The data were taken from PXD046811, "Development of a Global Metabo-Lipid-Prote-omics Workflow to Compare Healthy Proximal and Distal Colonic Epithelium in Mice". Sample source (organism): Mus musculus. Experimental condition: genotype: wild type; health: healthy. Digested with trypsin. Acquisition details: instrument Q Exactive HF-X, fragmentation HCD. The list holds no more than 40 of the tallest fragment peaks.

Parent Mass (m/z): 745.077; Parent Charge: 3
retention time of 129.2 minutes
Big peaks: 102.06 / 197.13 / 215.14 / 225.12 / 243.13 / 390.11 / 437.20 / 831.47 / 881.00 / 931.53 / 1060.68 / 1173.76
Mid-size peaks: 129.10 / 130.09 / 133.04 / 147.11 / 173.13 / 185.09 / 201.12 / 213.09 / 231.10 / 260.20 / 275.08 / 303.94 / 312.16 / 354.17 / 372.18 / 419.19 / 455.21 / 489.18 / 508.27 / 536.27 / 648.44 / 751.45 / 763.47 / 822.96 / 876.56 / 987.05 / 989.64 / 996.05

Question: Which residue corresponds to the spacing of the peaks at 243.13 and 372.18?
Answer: Spacing 129.05 -> glutamate (E), residue mass 129.04.

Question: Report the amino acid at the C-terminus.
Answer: The residue is lysine (K).

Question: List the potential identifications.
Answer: {"ELETVC[Carbamidomethyl]NDVLALLDKFLIK": 0.99}

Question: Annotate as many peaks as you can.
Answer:
ion	m/z
y1	147.11
y2	260.20
y5	648.44
y6	763.47
y7	876.56
y8	989.64
y9	1060.68
y10	1173.76
y13(2+)	751.45
y14(2+)	831.47
y15(2+)	881.00
y16(2+)	931.53
y17(2+)	996.05
b2	243.13
b3	372.18
y1-H2O	129.10
y1-NH3	130.09
y14-NH3(2+)	822.96
y17-H2O(2+)	987.05
b2-H2O	225.12
b3-H2O	354.17
b4-H2O	455.21
a1	102.06
a2	215.14
int. TV-CO	173.13
int. TV	201.12
int. ET-H2O	213.09
int. ET	231.10
int. C[Carbamidomethyl]N	275.08
int. C[Carbamidomethyl]ND	390.11
int. VC[Carbamidomethyl]ND	489.18
C(cam) immonium	133.04

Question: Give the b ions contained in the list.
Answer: b2 and b3.

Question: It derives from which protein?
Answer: 14-3-3 protein eta (Ywhah, P68510), residues 92 to 110.

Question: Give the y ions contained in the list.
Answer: y1, y2, y5, y6, y7, y8, y9, y10, y13, y14, y15, y16 and y17.